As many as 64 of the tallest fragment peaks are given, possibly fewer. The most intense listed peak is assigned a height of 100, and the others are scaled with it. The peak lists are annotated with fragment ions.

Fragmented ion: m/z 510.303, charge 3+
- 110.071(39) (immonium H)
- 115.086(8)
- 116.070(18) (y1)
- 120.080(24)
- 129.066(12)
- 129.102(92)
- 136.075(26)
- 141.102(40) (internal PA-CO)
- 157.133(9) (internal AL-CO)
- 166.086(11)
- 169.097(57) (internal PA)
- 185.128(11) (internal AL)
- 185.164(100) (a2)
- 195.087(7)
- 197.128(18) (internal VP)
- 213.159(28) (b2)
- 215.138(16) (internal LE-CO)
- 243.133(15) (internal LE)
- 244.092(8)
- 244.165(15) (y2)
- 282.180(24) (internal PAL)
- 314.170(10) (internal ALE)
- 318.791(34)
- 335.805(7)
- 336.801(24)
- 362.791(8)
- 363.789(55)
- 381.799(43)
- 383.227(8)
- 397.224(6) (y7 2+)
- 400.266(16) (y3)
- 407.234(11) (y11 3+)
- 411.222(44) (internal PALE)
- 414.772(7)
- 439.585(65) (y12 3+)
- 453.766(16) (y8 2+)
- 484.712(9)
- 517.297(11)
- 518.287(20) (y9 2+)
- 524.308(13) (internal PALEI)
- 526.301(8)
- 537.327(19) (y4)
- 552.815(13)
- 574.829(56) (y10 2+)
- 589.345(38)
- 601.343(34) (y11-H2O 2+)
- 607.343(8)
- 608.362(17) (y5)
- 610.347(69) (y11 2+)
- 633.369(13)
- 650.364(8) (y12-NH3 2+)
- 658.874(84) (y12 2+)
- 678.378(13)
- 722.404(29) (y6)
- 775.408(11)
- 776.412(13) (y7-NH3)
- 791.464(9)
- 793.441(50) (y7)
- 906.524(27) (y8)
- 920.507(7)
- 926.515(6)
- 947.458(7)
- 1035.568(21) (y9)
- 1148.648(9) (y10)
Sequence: IVPALEIANAHRKP (99%)
Mods: none
Molecular formula: C69H117N21O18
Calculated mass: 1527.8885 Da
Explained intensity: 66%
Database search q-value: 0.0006
Protein: 60 kDa heat shock protein, mitochondrial (HSPD1, P10809)
Species: Homo sapiens

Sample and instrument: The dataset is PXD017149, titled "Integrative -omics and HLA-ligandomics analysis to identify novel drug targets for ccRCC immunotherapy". Species of origin: Homo sapiens. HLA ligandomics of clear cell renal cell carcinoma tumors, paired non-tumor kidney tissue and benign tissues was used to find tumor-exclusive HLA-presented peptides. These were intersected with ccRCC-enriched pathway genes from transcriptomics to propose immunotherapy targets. Recorded for this sample: material: tumor tissue; clinical group: clear cell renal cell carcinoma; extract: HLA class II peptides (Tü39 and L243 immunoprecipitation). The peptides were measured without protease digestion. Instrument: LTQ Orbitrap (fragmentation by HCD).